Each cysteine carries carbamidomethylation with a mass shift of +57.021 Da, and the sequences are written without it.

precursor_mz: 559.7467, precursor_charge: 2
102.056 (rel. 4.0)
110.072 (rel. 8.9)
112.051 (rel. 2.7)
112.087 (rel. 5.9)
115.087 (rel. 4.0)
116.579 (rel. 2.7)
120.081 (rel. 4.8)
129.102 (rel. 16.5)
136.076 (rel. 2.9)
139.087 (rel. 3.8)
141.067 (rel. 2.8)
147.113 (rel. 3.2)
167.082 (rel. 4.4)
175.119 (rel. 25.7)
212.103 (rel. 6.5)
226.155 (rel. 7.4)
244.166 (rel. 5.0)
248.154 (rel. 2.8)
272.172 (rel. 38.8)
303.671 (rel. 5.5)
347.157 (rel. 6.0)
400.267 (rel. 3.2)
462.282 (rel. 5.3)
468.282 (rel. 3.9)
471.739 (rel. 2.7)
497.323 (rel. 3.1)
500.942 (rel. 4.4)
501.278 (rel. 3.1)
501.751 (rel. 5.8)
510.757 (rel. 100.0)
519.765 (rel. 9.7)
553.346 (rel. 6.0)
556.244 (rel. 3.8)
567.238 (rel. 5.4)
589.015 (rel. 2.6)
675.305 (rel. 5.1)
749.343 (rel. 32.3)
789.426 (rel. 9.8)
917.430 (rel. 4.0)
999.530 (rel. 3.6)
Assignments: nothing assigned
Peptide: unassigned
Neutral mass: 1117.479 Da

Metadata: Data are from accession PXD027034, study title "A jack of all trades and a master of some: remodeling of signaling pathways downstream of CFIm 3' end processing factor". Material from Homo sapiens was analysed. The experiment used Q Exactive HF as its mass spectrometer.